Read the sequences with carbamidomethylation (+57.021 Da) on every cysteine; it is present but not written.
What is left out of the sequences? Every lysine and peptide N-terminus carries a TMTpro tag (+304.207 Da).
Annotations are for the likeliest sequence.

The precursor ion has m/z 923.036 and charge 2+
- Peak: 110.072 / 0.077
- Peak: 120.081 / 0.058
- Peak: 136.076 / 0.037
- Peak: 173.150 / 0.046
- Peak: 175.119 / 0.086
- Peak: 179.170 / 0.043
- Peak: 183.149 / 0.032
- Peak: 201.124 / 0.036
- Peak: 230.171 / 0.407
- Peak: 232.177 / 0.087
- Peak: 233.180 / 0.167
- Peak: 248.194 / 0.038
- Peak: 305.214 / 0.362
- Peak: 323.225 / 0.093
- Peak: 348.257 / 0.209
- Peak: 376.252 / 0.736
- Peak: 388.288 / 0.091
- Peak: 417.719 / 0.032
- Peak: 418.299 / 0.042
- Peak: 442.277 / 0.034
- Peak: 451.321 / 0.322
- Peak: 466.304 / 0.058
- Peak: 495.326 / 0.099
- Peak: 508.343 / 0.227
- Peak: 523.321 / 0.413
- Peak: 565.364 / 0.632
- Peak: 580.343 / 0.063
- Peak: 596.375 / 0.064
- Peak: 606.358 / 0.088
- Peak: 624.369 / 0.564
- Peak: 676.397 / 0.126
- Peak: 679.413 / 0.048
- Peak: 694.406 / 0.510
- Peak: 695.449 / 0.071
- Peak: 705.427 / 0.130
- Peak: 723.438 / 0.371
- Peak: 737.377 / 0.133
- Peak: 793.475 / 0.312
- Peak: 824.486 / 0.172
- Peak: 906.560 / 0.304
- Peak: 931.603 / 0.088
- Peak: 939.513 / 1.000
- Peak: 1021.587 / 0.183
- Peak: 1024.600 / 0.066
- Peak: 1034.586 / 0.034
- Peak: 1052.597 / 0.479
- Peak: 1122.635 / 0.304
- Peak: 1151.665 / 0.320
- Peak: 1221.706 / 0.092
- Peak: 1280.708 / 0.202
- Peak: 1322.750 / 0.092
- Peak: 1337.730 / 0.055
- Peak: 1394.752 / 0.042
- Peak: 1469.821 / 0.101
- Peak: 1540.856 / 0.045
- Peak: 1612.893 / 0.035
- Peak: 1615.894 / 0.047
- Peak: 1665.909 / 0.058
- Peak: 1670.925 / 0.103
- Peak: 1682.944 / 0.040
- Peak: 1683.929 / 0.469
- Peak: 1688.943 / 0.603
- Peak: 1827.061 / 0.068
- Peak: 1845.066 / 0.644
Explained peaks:
939.513 → b6
376.252 → b1
1845.066 → p
565.364 → y3
624.369 → b3
694.406 → y4
1052.597 → b7
523.321 → b2
723.438 → b4
305.214 → intact tag
451.321 → y1
1151.665 → b8
793.475 → y5
906.560 → y6
1122.635 → y8
508.343 → y2
348.257 → a1
1280.708 → b9
1021.587 → y7
824.486 → b5
705.427 → b4-H2O
676.397 → y4-H2O
1469.821 → y11
495.326 → a2
1322.750 → y10
1221.706 → y9
606.358 → b3-H2O
1024.600 → a7
596.375 → a3
120.081 → imm. F
1337.730 → b10
1394.752 → b11
201.124 → internal TV
1034.586 → b7-H2O
Rank 1: AFTVTDLVEGGK
How sure: 0.99
Other contenders: n/a
Mods: only the fixed ones; Elemental formula: C71[13C]14H139N15[15N]4O25; Protein match: Titin (TTN, Q8WZ42); Measured neutral mass: 1844.057 Da; Stretches of unproven order: none

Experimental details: Species sampled: Homo sapiens. The protease here was trypsin. The spectra were recorded on Q Exactive HF-X. Where isotope peaks gave a fragment's charge, it was converted to its singly charged m/z.